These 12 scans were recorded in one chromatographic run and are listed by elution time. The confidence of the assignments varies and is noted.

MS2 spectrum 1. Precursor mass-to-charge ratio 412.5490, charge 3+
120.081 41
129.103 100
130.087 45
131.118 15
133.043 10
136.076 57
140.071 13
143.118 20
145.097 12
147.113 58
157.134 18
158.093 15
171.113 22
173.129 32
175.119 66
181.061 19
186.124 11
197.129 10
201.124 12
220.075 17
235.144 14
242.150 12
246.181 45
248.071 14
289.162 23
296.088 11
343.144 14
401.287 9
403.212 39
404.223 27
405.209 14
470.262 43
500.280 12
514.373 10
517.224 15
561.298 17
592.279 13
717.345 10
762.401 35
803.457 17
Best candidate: IC[Carbamidomethyl]SISGKEDVK
How sure: probable
Close rivals: none in contention
Explained peaks:
ion	m/z
y1-H2O	129.103
y1-NH3	130.087
immonium C(cam)	133.043
y1	147.113
y2	246.181
b3-H2O	343.144
y7	762.401

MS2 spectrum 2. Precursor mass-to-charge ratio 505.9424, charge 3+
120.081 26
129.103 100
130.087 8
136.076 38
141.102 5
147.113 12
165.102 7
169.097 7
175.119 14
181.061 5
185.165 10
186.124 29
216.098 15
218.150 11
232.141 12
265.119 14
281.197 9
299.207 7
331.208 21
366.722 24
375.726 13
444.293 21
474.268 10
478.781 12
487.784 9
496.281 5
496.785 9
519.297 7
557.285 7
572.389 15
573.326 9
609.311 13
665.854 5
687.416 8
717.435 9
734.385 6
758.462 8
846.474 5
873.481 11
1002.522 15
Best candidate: GKISQEDADKIVGR
How sure: confident
Close rivals: none in contention
Explained peaks:
ion	m/z
b3-H2O 2+	141.102
b2-NH3	169.097
y1	175.119
b2	186.124
y2	232.141
b3-H2O	281.197
b3	299.207
y3	331.208
y4	444.293
y10-NH3 2+	557.285
y5	572.389
y11 2+	609.311
y12 2+	665.854
y6	687.416
y8	873.481
y9	1002.522

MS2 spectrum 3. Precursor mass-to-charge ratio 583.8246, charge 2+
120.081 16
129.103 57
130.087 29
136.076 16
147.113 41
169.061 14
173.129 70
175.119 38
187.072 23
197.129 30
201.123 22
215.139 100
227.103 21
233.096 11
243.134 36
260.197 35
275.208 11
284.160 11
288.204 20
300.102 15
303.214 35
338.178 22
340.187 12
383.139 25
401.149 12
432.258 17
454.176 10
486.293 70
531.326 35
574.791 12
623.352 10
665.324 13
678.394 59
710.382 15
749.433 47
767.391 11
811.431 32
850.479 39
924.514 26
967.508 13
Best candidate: ELLTSHPEIK
How sure: confident
Close rivals: none in contention
Explained peaks:
ion	m/z
y1-H2O	129.103
y1-NH3	130.087
y1	147.113
a2	215.139
b2	243.134
y2	260.197
internal PEI	340.187
y4	486.293
y5	623.352
y6	710.382
y7	811.431
y8	924.514

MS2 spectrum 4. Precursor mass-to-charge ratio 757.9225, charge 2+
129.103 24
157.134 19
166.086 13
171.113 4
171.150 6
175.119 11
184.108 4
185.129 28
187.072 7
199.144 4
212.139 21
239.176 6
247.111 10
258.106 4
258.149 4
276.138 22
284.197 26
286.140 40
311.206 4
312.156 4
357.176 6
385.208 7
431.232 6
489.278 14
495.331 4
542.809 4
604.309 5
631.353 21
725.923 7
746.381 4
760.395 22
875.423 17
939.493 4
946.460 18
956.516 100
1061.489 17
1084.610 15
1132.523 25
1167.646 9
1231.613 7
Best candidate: ALVM[Oxidation]KPIDTQLNR
How sure: confident
Close rivals: none in contention
Explained peaks:
ion	m/z
a2	157.134
y1	175.119
b2	185.129
internal VM[Oxidation]	247.111
internal M[Oxidation]K	276.138
b3	284.197
b4	431.232
b5-CH4SO	495.331
y9 2+	542.809
y5	631.353
p-CH4SO 2+	725.923
y6	746.381
y8-NH3	939.493
y8	956.516
y9	1084.610
y10-CH4SO	1167.646

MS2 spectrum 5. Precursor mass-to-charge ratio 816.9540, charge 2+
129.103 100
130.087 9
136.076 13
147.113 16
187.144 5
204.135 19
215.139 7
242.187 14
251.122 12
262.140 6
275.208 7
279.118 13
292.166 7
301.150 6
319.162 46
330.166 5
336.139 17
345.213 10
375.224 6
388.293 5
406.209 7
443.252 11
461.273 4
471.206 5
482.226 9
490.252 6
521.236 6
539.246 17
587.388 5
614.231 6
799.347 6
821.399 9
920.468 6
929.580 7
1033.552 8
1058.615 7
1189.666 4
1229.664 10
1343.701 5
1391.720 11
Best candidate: LKSDMETQIAQLKK
How sure: confident
Close rivals: none in contention
Explained peaks:
ion	m/z
y1-H2O	129.103
y1-NH3	130.087
y1	147.113
b2	242.187
y2	275.208
y3	388.293
y5	587.388
y8	929.580
y9	1058.615
y10	1189.666
y12	1391.720

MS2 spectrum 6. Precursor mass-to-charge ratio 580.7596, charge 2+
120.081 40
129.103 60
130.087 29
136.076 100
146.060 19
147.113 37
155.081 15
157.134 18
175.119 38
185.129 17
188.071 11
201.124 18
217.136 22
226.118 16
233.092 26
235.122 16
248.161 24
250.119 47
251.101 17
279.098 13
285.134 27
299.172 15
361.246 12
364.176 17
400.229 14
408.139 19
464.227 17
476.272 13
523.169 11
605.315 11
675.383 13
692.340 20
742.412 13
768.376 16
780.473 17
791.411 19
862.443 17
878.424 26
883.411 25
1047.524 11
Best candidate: NYDYEDLTK
How sure: confident
Close rivals: none in contention
Explained peaks:
ion	m/z
y1-H2O	129.103
y1-NH3	130.087
immonium Y	136.076
y1	147.113
y2	248.161
a2	250.119
y3	361.246
internal DYE	408.139
y4	476.272
internal DYED	523.169
y5	605.315
y6	768.376
y7	883.411

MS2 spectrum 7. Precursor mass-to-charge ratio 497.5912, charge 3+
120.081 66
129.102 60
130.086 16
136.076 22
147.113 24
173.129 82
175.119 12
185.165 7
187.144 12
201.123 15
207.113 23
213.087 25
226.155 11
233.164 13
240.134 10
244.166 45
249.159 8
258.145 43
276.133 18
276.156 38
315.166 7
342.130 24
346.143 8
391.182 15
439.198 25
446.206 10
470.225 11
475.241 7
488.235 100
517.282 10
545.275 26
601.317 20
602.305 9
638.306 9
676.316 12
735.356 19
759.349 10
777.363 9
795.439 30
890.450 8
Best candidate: KADMVMTLIPDEK
How sure: confident
Close rivals: none in contention
Explained peaks:
ion	m/z
y1-H2O	129.102
y1-NH3	130.086
y1	147.113
y2-H2O	258.145
y2	276.156
b3	315.166
internal PDE	342.130
internal DMV	346.143
y3	391.182
b4	446.206
y4-H2O	470.225
y4	488.235
a5	517.282
b5	545.275
y5	601.317
b6	676.316
b7-H2O	759.349
b7	777.363
b8	890.450

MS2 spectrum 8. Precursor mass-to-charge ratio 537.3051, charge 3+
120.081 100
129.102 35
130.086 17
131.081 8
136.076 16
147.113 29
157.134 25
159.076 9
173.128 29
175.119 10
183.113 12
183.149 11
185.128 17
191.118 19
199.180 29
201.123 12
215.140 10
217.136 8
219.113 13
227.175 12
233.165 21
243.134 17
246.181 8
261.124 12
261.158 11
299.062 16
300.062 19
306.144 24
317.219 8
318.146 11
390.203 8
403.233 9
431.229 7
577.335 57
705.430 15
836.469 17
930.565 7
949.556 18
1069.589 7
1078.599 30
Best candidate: ISAFIEIMKPYGIK
How sure: confident
Close rivals: none in contention
Explained peaks:
ion	m/z
immonium F	120.081
y1-H2O	129.102
y1-NH3	130.086
internal SA-CO	131.081
immonium Y	136.076
y1	147.113
internal SA	159.076
a2	173.128
b2-H2O	183.113
internal AF-CO	191.118
b2	201.123
internal IE-CO	215.140
internal AF	219.113
internal FI-CO	233.165
internal IE	243.134
internal PY	261.124
internal FI	261.158
internal SAF	306.144
y3	317.219
internal PYG	318.146
internal FIE	390.203
internal PYGI	431.229
y5	577.335
y6	705.430
y7	836.469
y8	949.556
y9	1078.599

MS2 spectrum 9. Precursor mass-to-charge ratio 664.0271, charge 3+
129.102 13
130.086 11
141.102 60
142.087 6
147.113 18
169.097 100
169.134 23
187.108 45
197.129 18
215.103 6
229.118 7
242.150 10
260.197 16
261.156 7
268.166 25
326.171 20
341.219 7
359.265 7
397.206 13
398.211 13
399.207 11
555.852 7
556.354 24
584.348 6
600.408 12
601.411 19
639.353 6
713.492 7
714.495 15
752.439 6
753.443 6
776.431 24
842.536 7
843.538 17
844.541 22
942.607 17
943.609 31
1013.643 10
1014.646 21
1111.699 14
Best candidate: QSAVYAGLPVEVPAFTVNK
How sure: possible
Close rivals: none in contention
Explained peaks:
ion	m/z
y1-H2O	129.102
y1-NH3	130.086
y1	147.113
y2	261.156
y7	776.431

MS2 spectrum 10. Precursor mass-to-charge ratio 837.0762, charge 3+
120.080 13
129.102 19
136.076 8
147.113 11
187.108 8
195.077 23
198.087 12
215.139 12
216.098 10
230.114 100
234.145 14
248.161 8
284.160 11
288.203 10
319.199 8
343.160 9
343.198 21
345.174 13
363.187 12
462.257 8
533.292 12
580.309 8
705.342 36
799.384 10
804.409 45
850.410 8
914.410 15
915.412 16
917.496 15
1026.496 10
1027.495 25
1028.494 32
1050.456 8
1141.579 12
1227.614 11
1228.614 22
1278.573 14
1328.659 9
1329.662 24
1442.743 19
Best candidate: STMENLKDMIDVNTIVGDAVESK
How sure: probable
Close rivals: none in contention
Explained peaks:
ion	m/z
y1-H2O	129.102
y1	147.113
y2	234.145
internal VGDA	343.160
y3-H2O	345.174
y3	363.187
y4	462.257
y5	533.292
y7	705.342
y8	804.409
y9	917.496
b9	1050.456
b11	1278.573
y13-H2O	1328.659
y13-NH3	1329.662
y14-NH3	1442.743

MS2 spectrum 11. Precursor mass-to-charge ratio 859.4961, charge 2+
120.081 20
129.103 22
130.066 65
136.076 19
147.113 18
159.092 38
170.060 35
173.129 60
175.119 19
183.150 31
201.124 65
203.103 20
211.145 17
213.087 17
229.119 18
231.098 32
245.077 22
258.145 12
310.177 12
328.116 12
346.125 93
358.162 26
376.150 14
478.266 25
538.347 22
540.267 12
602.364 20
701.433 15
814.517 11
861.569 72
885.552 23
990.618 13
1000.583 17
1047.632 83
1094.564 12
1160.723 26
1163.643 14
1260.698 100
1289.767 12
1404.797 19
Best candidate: TVIDEIGEPLIHLIR
How sure: confident
Close rivals: none in contention
Explained peaks:
ion	m/z
a2	173.129
y1	175.119
b2	201.124
internal IDE	358.162
y4	538.347
b5-H2O	540.267
y7	861.569
y8	990.618
y9	1047.632
y10	1160.723
y11	1289.767
y12	1404.797

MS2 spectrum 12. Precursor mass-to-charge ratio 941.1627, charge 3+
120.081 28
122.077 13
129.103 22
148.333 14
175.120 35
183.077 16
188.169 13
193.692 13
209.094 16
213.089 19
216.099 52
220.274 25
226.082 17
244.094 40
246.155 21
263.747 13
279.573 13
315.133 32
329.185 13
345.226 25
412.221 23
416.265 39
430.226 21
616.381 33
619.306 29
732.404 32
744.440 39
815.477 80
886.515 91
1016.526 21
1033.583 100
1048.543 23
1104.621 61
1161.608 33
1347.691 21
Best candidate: TNLTIKDFDLIEANEAFAAQSIAVAR
How sure: confident
Close rivals: none in contention
Explained peaks:
ion	m/z
immonium F	120.081
y1	175.120
b2	216.099
internal NE-H2O	226.082
internal NE	244.094
y2	246.155
internal EAN	315.133
b3	329.185
y3	345.226
b4-H2O	412.221
y4	416.265
y6	616.381
y7	744.440
y8	815.477
y9	886.515
y10	1033.583
b9	1048.543
y11	1104.621

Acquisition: Experimental condition: organism: Clostridium kluyveri-dominated enrichment culture; material: cell pellet; medium: mineral medium. Protease used: trypsin. Note that the data were acquired on Q Exactive with HCD fragmentation.